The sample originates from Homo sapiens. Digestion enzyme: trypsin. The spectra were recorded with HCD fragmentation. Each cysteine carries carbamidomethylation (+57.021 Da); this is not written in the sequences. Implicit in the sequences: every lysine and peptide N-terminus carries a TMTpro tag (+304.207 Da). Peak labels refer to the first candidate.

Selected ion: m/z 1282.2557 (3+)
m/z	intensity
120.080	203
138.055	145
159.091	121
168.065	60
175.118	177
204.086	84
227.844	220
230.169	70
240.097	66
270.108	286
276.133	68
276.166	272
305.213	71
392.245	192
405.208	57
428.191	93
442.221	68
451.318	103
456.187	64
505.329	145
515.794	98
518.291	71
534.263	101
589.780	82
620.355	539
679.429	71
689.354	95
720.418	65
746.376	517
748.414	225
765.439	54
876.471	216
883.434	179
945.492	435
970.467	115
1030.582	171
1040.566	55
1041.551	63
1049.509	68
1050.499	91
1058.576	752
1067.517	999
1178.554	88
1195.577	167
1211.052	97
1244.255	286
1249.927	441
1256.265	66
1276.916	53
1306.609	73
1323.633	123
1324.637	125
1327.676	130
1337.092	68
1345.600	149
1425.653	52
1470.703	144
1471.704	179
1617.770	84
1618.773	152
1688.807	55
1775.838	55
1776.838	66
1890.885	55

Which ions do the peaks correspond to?
y1+ (175.12) | y2+ (276.17) | y3+ (405.21) | y4+ (518.29) | y6+ (689.35) | y7+ (746.38) | y8+ (883.43) | y8++ (442.22) | y9+ (970.47) | y10+ (1067.52) | y10++ (534.26) | y11+ (1195.58) | y12+ (1323.63) | y13+ (1470.70) | y14+ (1617.77) | y15+ (1688.81) | y16+ (1775.84) | b1+ (392.25) | b2+ (505.33) | b3+ (620.36) | b4+ (748.41) | b5+ (876.47) | b10+ (1425.65) | y10-H2O+ (1049.51) | y10-NH3+ (1050.50) | y11-NH3+ (1178.55) | y11-NH3++ (589.78) | y12-NH3+ (1306.61) | b6-H3PO4+ (945.49) | b7-H3PO4+ (1058.58) | b10-H3PO4+ (1327.68) | a4+ (720.42) | internal-PGD (270.11) | internal-FQ (276.13) | internal-PGDW (456.19) | immonium F (120.08) | immonium W (159.09) | intact tag (305.21) | y12+ 13C (1324.64) | y13+ 13C (1471.70) | y14+ 13C (1618.77) | y16+ 13C (1776.84)

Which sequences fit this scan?
SIDQQS[+79.9663]LPGDWSEQNSAFFQQPSHGGNLETR, 99%

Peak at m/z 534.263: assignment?
That's y10++ at m/z 534.263, in other words the last 10 residues (PSHGGNLETR), charge 2+.